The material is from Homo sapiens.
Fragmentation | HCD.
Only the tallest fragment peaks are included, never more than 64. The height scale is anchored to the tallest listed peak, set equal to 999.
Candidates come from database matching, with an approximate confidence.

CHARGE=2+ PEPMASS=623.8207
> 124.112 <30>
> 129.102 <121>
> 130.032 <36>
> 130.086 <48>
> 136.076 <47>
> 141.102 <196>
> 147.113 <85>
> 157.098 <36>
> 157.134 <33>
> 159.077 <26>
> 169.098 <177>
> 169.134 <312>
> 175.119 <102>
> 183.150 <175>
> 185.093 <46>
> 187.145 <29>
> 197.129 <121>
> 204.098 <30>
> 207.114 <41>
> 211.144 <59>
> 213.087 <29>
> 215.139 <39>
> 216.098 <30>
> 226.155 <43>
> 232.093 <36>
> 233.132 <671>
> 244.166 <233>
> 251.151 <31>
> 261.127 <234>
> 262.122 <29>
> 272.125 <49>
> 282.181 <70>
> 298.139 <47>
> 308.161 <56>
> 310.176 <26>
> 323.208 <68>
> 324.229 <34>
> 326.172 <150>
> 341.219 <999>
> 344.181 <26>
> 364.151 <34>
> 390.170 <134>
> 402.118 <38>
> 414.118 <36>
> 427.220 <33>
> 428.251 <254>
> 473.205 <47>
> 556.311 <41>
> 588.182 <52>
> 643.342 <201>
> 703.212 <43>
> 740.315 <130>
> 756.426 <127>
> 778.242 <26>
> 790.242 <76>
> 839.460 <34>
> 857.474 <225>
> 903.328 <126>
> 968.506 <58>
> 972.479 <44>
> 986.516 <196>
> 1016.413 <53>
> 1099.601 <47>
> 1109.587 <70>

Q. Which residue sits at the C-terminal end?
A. K (lysine).

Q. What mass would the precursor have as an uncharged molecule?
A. Multiplying (m/z − 1.00728) by 2 gives a neutral mass of 1245.627 Da.

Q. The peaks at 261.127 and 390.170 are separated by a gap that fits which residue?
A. The gap amounts to 129.043; the matching residue is glutamate (E) at residue mass 129.043.

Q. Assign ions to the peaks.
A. y1 +K 147.113, y2 +P 244.166, y3 +P 341.219, y4 +S 428.251, y5 +Q 556.311, y6 +S 643.342, y7 +L 756.426, y8 +T 857.474, y9 +E 986.516, y10 +L 1099.601, b2 +M(ox)L 261.127, b3 +E 390.170, y1-H2O 129.102, y1-NH3 130.086, y2-H2O 226.155, y3-H2O 323.208, y8-H2O 839.460, y9-H2O 968.506, b2-CH4SO 197.129, b3-CH4SO 326.172, b4-CH4SO 427.220, b4-H2O 473.205, a2 233.132, internal SP-CO 157.098, internal SP 185.093, internal TL-CO 187.145, internal TL 215.139, internal SQ 216.098, internal LET 344.181

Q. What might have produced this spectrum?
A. M(ox)LETLSQSPPK
Posterior probability: 0.99

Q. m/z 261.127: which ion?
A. The m/z 261.127 peak is b2, meaning the first 2 residues (ML), charge 1+.